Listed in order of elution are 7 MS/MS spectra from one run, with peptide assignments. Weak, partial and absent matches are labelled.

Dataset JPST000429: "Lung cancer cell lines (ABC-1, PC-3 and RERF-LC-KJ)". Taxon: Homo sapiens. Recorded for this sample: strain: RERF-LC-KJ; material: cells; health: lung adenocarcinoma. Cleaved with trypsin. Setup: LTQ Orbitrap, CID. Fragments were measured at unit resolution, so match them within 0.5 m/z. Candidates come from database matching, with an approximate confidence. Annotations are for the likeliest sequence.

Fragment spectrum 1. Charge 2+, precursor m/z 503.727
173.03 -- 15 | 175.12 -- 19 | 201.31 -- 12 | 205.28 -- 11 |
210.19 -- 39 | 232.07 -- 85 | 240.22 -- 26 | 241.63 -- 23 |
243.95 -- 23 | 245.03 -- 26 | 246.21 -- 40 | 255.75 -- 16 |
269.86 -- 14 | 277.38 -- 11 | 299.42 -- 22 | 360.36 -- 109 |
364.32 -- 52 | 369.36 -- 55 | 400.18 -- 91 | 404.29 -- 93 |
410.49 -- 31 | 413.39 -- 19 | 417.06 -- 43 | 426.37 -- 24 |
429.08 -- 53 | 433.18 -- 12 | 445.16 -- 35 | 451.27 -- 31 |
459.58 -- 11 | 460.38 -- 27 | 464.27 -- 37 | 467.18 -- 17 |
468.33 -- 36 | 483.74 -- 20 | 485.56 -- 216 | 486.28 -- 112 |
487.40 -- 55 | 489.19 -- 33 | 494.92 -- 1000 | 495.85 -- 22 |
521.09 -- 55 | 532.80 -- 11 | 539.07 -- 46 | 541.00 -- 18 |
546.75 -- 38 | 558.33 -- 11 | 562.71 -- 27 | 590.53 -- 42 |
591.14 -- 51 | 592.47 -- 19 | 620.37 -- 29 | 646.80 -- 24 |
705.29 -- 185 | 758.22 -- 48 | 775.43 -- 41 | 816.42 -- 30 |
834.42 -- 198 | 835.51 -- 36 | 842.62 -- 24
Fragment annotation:
- 232.07: y2+
- 360.36: y3+
- 489.19: y4+
- 494.92: precursor-H2O++
- 705.29: y6+
- 775.43: b7+
- 816.42: y7-H2O+
- 834.42: y7+
- 835.51: y7+ isotope
Best match: ATEDTEQGR 99%

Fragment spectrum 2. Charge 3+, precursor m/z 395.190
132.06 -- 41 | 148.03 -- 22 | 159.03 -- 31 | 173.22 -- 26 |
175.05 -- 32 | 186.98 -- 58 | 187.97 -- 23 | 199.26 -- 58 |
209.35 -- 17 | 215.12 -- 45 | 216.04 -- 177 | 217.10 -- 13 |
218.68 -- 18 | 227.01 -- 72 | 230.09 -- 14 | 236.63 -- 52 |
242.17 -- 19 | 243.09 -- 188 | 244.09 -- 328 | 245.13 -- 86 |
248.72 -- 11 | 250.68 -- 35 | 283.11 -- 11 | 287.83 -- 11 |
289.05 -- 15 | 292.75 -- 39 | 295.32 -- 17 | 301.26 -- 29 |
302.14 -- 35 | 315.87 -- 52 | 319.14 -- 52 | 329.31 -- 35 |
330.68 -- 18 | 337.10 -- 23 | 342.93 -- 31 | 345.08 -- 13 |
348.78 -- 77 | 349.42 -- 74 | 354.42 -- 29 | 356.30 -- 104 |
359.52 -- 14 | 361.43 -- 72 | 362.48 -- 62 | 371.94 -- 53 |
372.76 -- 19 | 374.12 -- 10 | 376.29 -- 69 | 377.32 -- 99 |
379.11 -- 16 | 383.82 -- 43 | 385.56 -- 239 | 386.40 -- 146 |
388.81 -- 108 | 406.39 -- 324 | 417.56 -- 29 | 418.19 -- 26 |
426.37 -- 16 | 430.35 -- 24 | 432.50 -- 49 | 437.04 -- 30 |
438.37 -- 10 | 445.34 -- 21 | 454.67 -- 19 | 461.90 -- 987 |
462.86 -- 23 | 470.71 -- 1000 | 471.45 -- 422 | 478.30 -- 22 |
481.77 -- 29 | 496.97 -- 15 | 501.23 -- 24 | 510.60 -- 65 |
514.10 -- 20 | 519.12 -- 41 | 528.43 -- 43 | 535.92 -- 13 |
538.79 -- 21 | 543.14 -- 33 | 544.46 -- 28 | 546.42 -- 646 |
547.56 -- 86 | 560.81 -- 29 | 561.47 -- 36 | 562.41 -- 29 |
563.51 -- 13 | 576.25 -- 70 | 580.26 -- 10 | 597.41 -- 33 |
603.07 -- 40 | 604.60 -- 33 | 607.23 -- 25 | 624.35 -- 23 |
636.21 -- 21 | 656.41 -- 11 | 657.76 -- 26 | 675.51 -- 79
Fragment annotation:
- 216.04: a2+ or b4++
- 244.09: b2+
- 406.39: y6++
- 461.90: y7-H2O++
- 470.71: y7++
Best match: KDEGLYEC[+71.0371]R 35% or GRSDYDGIGSR picked at isotope +1 25% or other 40%

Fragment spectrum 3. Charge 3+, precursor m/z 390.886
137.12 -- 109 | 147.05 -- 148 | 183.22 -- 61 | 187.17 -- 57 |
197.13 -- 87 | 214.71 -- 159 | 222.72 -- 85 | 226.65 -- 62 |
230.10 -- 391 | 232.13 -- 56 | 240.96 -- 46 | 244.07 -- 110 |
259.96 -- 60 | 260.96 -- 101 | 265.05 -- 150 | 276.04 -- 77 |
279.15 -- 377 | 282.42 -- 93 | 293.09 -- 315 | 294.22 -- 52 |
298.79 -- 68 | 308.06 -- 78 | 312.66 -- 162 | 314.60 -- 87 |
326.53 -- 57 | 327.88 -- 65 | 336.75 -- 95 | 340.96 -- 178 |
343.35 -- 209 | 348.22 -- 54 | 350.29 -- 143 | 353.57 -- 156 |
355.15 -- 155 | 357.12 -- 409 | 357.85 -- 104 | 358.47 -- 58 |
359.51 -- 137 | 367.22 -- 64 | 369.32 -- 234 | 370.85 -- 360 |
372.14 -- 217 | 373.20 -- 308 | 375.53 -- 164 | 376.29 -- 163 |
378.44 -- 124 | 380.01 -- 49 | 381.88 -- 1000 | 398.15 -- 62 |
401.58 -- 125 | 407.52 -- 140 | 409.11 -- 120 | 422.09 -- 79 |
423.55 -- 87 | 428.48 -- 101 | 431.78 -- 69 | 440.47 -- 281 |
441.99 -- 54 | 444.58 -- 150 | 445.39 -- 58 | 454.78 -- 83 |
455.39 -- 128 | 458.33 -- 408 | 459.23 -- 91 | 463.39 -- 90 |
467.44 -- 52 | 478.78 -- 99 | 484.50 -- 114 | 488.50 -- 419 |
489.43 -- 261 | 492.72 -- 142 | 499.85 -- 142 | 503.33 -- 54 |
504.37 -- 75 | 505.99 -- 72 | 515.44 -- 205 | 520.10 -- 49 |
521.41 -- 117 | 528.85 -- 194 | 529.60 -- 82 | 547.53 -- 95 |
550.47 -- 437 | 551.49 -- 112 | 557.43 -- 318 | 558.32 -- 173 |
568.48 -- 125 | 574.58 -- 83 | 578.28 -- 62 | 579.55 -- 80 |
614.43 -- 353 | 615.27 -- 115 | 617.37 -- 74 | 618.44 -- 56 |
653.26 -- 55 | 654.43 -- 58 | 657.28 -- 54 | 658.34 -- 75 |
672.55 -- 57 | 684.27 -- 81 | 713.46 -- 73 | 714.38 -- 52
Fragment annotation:
- 147.05: y1+
- 230.10: a2+
- 276.04: y2+
- 279.15: b5++
- 343.35: y6++ or b6++
- 357.12: b3+
- 373.20: y3+
- 557.43: b5+
- 614.43: y5+
- 615.27: y5+ isotope
Best match: KEVEAQLPEK 95%

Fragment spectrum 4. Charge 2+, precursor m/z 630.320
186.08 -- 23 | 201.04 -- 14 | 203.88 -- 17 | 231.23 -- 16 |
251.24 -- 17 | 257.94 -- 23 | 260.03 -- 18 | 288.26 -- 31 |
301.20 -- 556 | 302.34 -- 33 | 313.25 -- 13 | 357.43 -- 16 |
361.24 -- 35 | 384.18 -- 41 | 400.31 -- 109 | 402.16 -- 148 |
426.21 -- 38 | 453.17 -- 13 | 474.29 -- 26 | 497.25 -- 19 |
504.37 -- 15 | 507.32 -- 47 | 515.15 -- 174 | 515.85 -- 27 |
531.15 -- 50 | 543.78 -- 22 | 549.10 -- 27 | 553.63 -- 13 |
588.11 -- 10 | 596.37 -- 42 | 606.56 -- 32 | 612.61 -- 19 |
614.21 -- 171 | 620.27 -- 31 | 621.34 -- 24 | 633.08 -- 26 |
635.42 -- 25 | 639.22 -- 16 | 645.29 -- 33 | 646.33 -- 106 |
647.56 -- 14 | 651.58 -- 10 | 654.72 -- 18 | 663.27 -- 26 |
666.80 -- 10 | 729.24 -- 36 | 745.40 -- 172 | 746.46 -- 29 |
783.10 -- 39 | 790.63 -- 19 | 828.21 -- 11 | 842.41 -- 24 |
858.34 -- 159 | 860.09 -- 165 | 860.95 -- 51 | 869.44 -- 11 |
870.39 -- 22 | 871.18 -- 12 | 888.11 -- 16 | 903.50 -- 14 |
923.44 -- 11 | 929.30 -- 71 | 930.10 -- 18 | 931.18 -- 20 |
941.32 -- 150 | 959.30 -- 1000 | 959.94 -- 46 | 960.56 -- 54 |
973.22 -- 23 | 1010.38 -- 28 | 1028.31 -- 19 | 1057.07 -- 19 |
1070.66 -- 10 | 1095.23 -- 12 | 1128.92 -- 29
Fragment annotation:
- 186.08: y2-H2O+
- 301.20: y3+
- 384.18: b5-H2O+
- 400.31: y4+
- 402.16: b5+
- 515.15: b6+
- 531.15: y5+
- 596.37: b7-H2O+
- 614.21: b7+
- 646.33: y6+
- 729.24: b8+
- 745.40: y7+
- 746.46: y7+ isotope
- 842.41: b9-H2O+
- 858.34: y8+
- 860.09: b9+
- 860.95: b9+ isotope
- 929.30: y9+
- 941.32: b10-H2O+
- 959.30: b10+
Best match: SGDAAIVDMVPGK 90%

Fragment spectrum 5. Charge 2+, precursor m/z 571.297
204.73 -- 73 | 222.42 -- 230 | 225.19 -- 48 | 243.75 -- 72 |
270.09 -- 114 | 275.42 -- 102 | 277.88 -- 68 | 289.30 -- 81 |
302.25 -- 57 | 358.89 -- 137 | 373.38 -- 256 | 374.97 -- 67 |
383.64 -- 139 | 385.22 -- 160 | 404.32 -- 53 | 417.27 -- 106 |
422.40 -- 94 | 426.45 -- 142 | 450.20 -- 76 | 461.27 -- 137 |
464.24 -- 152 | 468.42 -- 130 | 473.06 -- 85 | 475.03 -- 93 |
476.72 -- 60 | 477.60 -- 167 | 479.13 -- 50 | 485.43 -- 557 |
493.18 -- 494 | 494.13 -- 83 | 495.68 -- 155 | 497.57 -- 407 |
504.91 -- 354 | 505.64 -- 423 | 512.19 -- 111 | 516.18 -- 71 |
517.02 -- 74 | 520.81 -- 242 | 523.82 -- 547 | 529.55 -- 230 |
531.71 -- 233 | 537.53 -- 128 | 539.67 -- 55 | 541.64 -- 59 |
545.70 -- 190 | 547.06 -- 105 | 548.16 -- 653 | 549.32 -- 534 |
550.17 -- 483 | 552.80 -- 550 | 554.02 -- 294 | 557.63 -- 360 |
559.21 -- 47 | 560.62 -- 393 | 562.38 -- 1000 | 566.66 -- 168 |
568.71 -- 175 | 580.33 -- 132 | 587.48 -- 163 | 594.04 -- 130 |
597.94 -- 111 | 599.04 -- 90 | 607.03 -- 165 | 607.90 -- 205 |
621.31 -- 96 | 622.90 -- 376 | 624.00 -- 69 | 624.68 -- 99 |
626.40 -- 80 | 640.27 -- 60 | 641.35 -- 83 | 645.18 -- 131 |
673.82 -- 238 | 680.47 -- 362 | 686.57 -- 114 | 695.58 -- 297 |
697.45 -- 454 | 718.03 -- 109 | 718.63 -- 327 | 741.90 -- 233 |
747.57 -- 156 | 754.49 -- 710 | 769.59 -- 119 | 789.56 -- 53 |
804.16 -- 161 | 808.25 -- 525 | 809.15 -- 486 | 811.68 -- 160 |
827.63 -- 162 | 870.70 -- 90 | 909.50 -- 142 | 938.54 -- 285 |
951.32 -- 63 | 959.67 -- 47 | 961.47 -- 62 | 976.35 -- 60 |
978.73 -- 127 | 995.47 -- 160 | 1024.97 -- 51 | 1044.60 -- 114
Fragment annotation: none made
Best match: none found

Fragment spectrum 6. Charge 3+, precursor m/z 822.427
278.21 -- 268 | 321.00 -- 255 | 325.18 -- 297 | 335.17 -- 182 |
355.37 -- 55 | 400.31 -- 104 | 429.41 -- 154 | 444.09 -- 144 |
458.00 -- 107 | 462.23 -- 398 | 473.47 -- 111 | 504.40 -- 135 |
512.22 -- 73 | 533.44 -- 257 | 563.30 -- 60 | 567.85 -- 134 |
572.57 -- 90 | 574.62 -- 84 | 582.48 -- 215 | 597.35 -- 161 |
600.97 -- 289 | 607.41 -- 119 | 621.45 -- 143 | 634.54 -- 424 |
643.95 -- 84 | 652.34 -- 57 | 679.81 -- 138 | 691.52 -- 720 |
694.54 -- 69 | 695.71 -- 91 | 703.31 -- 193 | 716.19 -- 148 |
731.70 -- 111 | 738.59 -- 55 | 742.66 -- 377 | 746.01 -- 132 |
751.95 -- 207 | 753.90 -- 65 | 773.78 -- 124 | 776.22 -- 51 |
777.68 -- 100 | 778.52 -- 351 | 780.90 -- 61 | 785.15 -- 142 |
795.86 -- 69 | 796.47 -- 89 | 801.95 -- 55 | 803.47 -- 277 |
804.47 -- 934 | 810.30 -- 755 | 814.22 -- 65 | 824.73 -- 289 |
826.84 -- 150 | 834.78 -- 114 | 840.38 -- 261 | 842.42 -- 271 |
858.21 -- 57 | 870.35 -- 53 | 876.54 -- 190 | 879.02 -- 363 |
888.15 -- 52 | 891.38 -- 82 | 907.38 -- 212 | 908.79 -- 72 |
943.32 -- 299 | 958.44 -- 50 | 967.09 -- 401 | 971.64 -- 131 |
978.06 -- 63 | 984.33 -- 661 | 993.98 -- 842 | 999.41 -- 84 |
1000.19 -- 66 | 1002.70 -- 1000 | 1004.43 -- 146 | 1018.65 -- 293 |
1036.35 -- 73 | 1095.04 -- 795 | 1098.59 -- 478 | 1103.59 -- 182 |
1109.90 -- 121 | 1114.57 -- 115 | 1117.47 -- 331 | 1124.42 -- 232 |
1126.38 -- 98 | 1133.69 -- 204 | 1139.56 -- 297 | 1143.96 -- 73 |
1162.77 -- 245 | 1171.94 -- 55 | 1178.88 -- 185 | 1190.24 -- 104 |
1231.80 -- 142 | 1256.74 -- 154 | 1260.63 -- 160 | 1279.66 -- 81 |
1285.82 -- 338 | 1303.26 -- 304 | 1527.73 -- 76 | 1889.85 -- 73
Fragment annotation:
- 462.23: y3+ or b5+
- 533.44: y4+ or y10++
- 634.54: y5+
- 652.34: b14++
- 691.52: y6+
- 773.78: y15++
- 804.47: y7+
- 879.02: b19-H2O++
- 888.15: b19++
- 891.38: y8+
- 967.09: b21++
- 1002.70: y20++ or b22++
- 1018.65: b11+
- 1103.59: y22++
- 1139.56: y23++
- 1162.77: y11+
Best match: STATTPTATSVTAIPSSSLGTAWTR 99%

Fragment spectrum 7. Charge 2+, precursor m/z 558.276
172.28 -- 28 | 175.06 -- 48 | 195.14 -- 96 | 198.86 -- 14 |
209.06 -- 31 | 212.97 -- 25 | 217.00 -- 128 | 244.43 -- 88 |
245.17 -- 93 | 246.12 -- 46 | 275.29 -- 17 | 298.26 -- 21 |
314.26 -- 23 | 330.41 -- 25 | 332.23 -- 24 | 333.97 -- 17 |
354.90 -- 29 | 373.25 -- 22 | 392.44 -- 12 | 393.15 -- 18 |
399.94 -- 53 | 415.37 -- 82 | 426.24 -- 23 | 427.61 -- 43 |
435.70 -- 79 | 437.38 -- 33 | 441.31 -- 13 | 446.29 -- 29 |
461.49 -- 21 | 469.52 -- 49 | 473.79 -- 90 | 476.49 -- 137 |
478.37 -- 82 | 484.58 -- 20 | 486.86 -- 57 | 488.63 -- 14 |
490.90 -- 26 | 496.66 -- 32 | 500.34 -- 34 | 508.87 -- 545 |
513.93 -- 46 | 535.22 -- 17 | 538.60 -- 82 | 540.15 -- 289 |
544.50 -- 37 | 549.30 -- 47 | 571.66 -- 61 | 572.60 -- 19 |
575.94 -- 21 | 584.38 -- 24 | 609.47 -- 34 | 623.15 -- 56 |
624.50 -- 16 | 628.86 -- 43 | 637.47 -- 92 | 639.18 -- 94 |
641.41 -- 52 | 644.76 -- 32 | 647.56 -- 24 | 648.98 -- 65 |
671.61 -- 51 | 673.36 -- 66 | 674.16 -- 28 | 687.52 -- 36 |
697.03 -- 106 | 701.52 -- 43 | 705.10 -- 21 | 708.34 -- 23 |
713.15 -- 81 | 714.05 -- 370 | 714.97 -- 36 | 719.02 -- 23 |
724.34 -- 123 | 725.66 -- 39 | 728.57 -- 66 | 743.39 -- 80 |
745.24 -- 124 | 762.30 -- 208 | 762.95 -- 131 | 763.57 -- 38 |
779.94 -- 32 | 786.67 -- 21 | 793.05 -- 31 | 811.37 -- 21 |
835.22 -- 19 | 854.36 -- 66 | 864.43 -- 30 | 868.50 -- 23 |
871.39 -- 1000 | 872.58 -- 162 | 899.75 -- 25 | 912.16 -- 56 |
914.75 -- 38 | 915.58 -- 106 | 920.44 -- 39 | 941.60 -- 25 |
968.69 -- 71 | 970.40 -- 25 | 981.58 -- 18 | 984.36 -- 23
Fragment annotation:
- 175.06: y1+
- 217.00: a2+
- 245.17: b2+
- 540.15: b5+
- 713.15: y5+
- 714.05: b6+
- 714.97: b6+ isotope
- 871.39: y7+
- 872.58: y7+ isotope
- 984.36: y8+
Best match: MISAHC[+71.0371]NLR 70% or other 30%